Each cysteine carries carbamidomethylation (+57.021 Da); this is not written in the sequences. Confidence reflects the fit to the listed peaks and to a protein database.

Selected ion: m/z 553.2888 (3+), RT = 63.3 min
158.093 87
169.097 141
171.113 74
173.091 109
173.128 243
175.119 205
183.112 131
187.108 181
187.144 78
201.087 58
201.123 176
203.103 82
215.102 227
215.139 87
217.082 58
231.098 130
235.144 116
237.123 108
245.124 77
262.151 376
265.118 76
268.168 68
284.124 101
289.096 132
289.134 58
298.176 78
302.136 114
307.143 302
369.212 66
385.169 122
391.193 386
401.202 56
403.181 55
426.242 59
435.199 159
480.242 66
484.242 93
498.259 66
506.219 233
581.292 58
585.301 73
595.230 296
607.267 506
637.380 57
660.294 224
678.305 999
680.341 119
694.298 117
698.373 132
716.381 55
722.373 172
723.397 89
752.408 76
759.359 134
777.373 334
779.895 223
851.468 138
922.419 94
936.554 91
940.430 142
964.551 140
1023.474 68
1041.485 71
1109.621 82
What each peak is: y2+ 307.143 | y4+ 435.199 | y5+ 595.230 | y6+ 694.298 | y13++ 722.373 | y14++ 779.895 | b2+ 215.102 | b8+ 851.468 | b8++ 426.242 | b9+ 964.551 | y2-H2O+ 289.134 | a2+ 187.108 | a9+ 936.554 | internal-CGA 289.096
Potential peptides:
1. VDALRPAQLVCGACK	0.99
Precursor error: +0.4 ppm | Matched intensity: 24% | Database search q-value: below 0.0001 | Protein: Uncharacterized protein (Rmet_5752, Q1LB65) | Protein's organism: Cupriavidus metallidurans | Stretches of unproven order: A3-Q8, G12-A13, C14-K15

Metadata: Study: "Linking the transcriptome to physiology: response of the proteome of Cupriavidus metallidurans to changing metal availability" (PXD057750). The biological material was derived from Cupriavidus metallidurans CH34. Experimental condition: medium: Tris-buffered mineral salt medium with sodium gluconate. Protease for the digest: trypsin. Acquisition details: instrument Orbitrap Exploris 480, fragmentation HCD.